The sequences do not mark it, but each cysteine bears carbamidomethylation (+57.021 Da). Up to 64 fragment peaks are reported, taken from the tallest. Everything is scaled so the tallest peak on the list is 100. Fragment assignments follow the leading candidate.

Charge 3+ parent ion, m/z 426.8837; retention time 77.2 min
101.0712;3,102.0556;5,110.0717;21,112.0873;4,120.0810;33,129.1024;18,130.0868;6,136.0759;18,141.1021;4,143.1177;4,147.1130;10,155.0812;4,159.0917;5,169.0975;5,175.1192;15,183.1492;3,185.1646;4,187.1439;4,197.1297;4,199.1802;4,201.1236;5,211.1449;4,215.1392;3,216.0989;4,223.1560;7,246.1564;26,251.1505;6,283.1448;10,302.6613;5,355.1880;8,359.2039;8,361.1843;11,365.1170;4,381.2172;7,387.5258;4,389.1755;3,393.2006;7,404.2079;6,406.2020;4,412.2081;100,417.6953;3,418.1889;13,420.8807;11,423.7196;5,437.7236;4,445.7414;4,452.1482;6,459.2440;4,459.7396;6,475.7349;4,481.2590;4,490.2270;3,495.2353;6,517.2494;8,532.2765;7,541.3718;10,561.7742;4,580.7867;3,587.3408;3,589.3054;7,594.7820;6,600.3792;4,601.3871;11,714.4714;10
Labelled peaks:
m/z 246.1564: y2
m/z 175.1192: y1
m/z 420.8807: prec-H2O(3+)
m/z 361.1843: y3
m/z 355.1880: y9(3+)
m/z 589.3054: y10(2+)
m/z 532.2765: y9(2+)
m/z 393.2006: y10(3+)
m/z 216.0989: b2
m/z 112.0873: R-NH3 immonium
m/z 475.7349: y8(2+)
m/z 580.7867: y10-NH3(2+)
Call: TNIIPVIEDAR with a calcium ion in place of two protons (+37.947 Da) (unlocalised)
Chance of being right: 0.70
Next best: TNIIPVLEDAR plus a calcium ion in place of two protons (+37.947 Da), site not determined (0.20)
These differ only by I and L, which have the same mass.

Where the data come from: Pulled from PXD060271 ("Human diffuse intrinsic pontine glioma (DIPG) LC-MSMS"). Organism: Homo sapiens. Sample conditions: material: cells; extract: anti-Flag immunoprecipitation. The protease used was trypsin. The mass spectrometer used was Q Exactive HF, with HCD as the fragmentation method.